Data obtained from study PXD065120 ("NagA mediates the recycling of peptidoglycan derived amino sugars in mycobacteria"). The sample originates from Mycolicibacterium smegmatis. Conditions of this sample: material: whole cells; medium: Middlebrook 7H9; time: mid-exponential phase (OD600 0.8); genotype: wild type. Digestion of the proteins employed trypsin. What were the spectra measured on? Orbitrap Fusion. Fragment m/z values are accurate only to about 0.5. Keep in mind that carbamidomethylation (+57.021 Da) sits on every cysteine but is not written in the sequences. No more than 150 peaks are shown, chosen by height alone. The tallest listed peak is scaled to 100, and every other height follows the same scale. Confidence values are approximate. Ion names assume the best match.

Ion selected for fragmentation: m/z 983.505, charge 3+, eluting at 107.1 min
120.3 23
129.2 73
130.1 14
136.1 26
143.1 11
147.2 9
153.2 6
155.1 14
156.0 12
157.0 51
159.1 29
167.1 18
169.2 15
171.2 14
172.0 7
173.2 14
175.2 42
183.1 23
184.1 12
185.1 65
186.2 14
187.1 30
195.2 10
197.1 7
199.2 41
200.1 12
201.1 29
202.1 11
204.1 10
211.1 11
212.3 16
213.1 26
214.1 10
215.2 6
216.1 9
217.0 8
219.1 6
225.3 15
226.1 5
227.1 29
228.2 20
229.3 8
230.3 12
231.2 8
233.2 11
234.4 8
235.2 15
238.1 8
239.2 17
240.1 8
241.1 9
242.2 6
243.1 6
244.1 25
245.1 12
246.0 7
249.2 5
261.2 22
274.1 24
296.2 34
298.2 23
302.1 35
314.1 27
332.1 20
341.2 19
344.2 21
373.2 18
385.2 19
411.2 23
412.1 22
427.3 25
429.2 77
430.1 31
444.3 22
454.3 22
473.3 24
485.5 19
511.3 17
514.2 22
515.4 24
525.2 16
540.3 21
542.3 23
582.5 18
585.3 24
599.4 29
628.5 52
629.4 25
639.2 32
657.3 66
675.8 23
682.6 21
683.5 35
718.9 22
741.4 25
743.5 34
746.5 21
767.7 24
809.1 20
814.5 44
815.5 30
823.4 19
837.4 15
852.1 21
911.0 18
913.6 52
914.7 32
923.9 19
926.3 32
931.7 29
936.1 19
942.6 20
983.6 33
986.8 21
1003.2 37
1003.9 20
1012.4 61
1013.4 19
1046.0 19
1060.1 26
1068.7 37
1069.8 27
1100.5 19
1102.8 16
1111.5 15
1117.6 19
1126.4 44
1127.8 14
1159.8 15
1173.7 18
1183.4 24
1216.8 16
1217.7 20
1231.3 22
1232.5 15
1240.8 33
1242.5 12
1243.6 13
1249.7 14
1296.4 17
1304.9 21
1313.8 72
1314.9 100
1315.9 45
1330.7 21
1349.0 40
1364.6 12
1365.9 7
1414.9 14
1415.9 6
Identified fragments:
| m/z | ion |
|---|---|
| 120.3 | imm F |
| 129.2 | a2 |
| 157.0 | b2 or y1-H2O |
| 175.2 | y1 |
| 341.2 | b4 |
| 373.2 | y3 |
| 427.3 | y4-NH3 |
| 444.3 | y4 |
| 515.4 | y5 |
| 585.3 | b6 |
| 628.5 | y6 |
| 629.4 | y6 isotope |
| 743.5 | y7 |
| 814.5 | y8 |
| 815.5 | y8 isotope |
| 913.6 | y9 |
| 914.7 | y9 isotope |
| 926.3 | y18^2+ |
| 1012.4 | y20^2+ |
| 1068.7 | y21^2+ |
| 1126.4 | y22^2+ |
| 1159.8 | y11 |
| 1216.8 | y12 |
| 1217.7 | b24^2+ |
| 1304.9 | y25^2+ |
| 1313.8 | y13 |
| 1414.9 | y14 |
| 1415.9 | y14 isotope |
Top candidate: GVPSEDLDLGDIADHTPGFVVADLAAVVR
Assignment confidence: 99%
Could also be: none close
Formula: C130H206N34O44 | Monoisotopic mass: 2947.4927 Da | Explained intensity: 27% | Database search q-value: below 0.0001 | From protein: Cell division control protein Cdc48 (MSMEG_0858, A0QQS4) | Residues: 407-435 | Organism: Mycolicibacterium smegmatis | Observed mass: 2947.493 Da